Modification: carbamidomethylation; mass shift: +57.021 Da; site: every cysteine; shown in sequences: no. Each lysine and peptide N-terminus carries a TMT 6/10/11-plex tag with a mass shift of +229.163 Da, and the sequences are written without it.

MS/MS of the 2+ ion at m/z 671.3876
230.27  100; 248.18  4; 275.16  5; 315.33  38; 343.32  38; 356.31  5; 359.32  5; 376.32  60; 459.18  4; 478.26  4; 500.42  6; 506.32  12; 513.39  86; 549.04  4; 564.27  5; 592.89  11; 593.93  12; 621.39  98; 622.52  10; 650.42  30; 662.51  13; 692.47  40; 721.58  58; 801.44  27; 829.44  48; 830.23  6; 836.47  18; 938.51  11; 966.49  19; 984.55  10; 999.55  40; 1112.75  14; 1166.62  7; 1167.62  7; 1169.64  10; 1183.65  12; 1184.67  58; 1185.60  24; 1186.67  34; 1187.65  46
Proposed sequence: IYDAHHK (99%)
Chemical formula: C56[13C]8H98N14[15N]2O15; Explained intensity: 64%; Bonds covered: 6 of 6; Precursor neutral mass: 1340.761 Da; Residues whose order the peaks leave open: none
Labelled peaks:
m/z 621.39: b3
m/z 513.39: y2
m/z 376.32: y1
m/z 721.58: y4
m/z 829.44: b5
m/z 999.55: y6
m/z 692.47: b4
m/z 343.32: b1
m/z 315.33: a1
m/z 650.42: y3
m/z 801.44: a5
m/z 966.49: b6
m/z 836.47: y5
m/z 662.51: prec-H2O(2+)
m/z 506.32: b2
m/z 938.51: a6
m/z 622.52: b3 M+1
m/z 500.42: y6(2+)
m/z 359.32: y1-NH3
m/z 478.26: a2

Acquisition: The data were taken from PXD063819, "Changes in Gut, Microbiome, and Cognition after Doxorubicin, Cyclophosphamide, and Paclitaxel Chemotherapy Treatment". Organism(s): Mus musculus. Protease for the digest: trypsin. The measurements were made on Orbitrap Eclipse. Fragments were measured at unit resolution, so match them within 0.5 m/z.